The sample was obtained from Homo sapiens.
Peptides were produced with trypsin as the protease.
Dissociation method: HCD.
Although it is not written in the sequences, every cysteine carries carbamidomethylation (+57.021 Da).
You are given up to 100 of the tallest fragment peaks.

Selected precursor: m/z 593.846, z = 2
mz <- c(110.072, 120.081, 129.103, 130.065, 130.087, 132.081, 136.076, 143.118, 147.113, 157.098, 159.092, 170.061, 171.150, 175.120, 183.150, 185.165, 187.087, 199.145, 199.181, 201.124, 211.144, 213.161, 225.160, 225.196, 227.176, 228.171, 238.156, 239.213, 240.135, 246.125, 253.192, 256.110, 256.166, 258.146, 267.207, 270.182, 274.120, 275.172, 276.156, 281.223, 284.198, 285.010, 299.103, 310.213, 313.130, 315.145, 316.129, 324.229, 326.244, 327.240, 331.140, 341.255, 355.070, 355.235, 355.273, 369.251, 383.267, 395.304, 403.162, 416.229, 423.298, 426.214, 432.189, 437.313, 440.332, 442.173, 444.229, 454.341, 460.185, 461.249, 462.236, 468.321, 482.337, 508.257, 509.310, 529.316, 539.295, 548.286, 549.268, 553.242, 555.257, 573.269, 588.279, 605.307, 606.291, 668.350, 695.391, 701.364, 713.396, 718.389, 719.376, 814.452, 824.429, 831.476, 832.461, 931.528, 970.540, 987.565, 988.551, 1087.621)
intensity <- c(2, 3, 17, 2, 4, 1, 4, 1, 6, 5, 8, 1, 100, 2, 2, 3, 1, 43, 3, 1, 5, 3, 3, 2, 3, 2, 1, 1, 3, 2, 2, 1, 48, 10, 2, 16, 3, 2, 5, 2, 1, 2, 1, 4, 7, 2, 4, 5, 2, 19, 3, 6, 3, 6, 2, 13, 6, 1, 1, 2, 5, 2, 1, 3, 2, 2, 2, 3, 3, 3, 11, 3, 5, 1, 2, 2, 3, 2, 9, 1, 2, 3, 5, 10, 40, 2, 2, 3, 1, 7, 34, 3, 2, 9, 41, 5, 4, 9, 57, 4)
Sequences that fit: {"VVGVLLGSWQ(+0.98)K": 0.99}
Calculated monoisotopic mass: 1185.6758 Da | Backbone bonds with an ion: 10 of 10 | From protein: 26S proteasome non-ATPase regulatory subunit 7 (PSMD7, P51665) | Measured neutral mass: 1185.677 Da | Residues whose order the peaks leave open: none
Marked peaks: 147.113 -> y1 | 276.156 -> y2 | 462.236 -> y3 | 549.268 -> y4 | 606.291 -> y5 | 719.376 -> y6 | 832.461 -> y7 | 931.528 -> y8 | 988.551 -> y9 | 1087.621 -> y10 | 199.145 -> b2 | 256.166 -> b3 | 355.235 -> b4 | 468.321 -> b5 | 129.103 -> y1-H2O | 130.087 -> y1-NH3 | 258.146 -> y2-H2O | 444.229 -> y3-H2O | 588.279 -> y5-H2O | 701.364 -> y6-H2O | 814.452 -> y7-H2O | 970.540 -> y9-H2O | 238.156 -> b3-H2O | 171.150 -> a2 | 228.171 -> a3 | 327.240 -> a4 | 157.098 -> VG internal | 185.165 -> VL-CO internal | 199.181 -> LL-CO internal | 213.161 -> VL internal | 227.176 -> LL internal | 246.125 -> SW-CO internal | 256.110 -> SW-H2O internal | 270.182 -> GVL internal | 274.120 -> SW internal | 284.198 -> LLG internal | 313.130 -> GSW-H2O internal | 316.129 -> WQ(+0.98) internal | 326.244 -> VLL internal | 331.140 -> GSW internal | 369.251 -> VGVL internal | 383.267 -> GVLL internal | 403.162 -> SWQ(+0.98) internal | 460.185 -> GSWQ(+0.98) internal | 159.092 -> immonium W